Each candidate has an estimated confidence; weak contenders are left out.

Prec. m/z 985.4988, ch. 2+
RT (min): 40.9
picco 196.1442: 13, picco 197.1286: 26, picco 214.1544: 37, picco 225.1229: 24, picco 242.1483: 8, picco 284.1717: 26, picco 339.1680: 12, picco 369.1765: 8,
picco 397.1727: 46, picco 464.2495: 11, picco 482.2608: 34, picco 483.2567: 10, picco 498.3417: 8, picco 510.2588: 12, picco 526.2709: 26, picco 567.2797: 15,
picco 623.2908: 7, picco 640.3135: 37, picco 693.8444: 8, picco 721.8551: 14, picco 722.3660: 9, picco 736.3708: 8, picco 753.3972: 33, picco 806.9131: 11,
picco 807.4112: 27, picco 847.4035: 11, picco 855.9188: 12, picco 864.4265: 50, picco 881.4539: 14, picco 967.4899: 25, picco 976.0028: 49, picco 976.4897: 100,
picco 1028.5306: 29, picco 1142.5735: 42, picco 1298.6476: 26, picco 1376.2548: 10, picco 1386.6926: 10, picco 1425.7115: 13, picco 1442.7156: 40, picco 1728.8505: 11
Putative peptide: QIDGIGSGVNFQLNNQHK via the M+1 peak - 0.90
Explained intensity: 79% | Bond coverage: 11 of 17 | From protein: F-box only protein 4 (FBXO4, Q9UKT5) | Position in protein: 213-230 | Taxon: Homo sapiens | Measured neutral mass: 1968.983 Da (M+1 peak) | Residues whose order the peaks leave open: Q1-I2, G4-I5, G6-S7, G8-V9, N15-Q16, H17-K18
Fragment annotation: p-NH3 2+ at 976.4897, y16 2+ at 864.4265, p-H2O 2+ at 976.0028, b4-NH3 at 397.1727, y9 at 1142.5735, y13 at 1442.7156, y5 at 640.3135, a2 at 214.1544, y6 at 753.3972, y8 at 1028.5306, y15 2+ isotope at 807.4112, y2 at 284.1717, y4 at 526.2709, y11 at 1298.6476, b2-NH3 at 225.1229, b6-NH3 at 567.2797, y13 2+ at 721.8551, y7 at 881.4539, b14-H2O at 1425.7115, y16-NH3 2+ at 855.9188, b3-H2O at 339.1680, b5-NH3 at 510.2588, y15 2+ at 806.9131, y6-NH3 at 736.3708, b2 at 242.1483, y5-NH3 at 623.2908

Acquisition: Biological source: Homo sapiens. The peptides result from digestion with trypsin. MS2 fragmentation method: HCD.